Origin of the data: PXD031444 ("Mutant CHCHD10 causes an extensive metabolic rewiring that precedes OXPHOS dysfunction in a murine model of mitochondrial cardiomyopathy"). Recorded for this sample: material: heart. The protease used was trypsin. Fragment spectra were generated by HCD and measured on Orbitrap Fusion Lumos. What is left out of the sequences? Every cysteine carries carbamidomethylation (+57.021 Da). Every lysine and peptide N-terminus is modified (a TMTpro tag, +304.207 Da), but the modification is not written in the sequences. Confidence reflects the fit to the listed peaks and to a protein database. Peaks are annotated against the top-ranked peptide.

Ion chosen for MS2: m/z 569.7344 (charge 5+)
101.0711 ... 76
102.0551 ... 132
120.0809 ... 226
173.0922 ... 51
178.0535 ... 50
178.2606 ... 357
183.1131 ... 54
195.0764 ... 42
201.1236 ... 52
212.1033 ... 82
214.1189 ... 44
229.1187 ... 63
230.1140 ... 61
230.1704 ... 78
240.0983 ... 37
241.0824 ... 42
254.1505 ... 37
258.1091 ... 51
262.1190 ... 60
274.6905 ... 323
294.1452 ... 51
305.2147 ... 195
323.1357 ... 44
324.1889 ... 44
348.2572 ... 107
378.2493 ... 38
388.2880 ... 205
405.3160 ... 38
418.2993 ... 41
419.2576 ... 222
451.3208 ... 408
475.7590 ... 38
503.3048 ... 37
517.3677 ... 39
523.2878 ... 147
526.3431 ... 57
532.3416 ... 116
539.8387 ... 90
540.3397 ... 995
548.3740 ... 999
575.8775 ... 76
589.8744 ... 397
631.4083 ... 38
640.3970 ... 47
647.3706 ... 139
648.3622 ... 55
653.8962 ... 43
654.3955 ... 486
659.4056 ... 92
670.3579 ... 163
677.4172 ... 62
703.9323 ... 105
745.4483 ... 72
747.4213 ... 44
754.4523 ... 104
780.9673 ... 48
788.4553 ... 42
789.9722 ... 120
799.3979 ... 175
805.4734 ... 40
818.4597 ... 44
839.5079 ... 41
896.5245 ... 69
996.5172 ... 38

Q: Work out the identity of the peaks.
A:
| m/z | ion |
|---|---|
| 451.3208 | y1 |
| 548.3740 | y2 |
| 274.6905 | y2²⁺ |
| 677.4172 | y3 |
| 805.4734 | y4 |
| 419.2576 | b1 |
| 532.3416 | b2 |
| 647.3706 | b3 |
| 540.3397 | b4²⁺ |
| 589.8744 | b5²⁺ |
| 654.3955 | b6²⁺ |
| 703.9323 | b7²⁺ |
| 754.4523 | b8²⁺ |
| 789.9722 | b9²⁺ |
| 839.5079 | b10²⁺ |
| 896.5245 | b11²⁺ |
| 659.4056 | y3-H2O |
| 788.4553 | y4-NH3 |
| 745.4483 | b8-H2O²⁺ |
| 780.9673 | b9-H2O²⁺ |
| 173.0922 | internal TA |
| 183.1131 | internal VT-H2O |
| 201.1236 | internal VT |
| 212.1033 | internal TQ-H2O |
| 214.1189 | internal VN |
| 229.1187 | internal ID |
| 230.1140 | internal TQ |
| 240.0983 | internal QE-H2O |
| 258.1091 | internal QE |
| 262.1190 | internal NF |
| 101.0711 | imm. Q |
| 102.0551 | imm. E |
| 120.0809 | imm. F |
| 305.2147 | cleaved tag |

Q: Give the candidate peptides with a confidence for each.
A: NIDKVEVTAVNFTQEPK
How sure: 99%

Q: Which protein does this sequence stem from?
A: Titin (Ttn, A2ASS6), residues 4085 to 4101.

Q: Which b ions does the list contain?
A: b1, b2, b3, b4, b5, b6, b7, b8, b9, b10 and b11.

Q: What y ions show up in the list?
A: y1, y2, y3 and y4.

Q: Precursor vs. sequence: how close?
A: Computed m/z 569.7316, giving +5.0 ppm error.